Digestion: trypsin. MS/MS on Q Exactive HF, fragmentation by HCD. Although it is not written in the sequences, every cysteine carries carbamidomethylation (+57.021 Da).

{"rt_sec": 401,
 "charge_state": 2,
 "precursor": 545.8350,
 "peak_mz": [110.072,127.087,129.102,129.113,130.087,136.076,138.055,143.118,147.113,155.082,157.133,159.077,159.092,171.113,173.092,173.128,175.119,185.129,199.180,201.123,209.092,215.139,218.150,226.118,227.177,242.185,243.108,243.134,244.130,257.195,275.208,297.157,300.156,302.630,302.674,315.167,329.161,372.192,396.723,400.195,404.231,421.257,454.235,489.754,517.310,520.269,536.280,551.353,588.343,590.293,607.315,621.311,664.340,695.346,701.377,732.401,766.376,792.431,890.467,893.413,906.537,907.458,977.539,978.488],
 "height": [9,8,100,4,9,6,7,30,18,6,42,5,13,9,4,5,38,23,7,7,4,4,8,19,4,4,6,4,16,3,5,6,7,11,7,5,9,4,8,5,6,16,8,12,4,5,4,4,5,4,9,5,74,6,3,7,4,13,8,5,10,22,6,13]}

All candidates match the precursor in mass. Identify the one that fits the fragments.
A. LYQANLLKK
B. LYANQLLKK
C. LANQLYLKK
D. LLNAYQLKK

C = LANQLYLKK.

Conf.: fairly confident
Labelled peaks: 129.102 y1-H2O | 130.087 y1-NH3 | 136.076 imm. Y | 147.113 y1 | 157.133 a2 | 185.129 b2 | 257.195 y2-H2O | 275.208 y2 | 551.353 y4 | 906.537 y7
Another precursor seems to contribute: LSGTGSAGATIR (2+), giving 175.119 y1 | 201.123 b2 | 517.310 y5 | 588.343 y6 | 732.401 y8 | 890.467 y10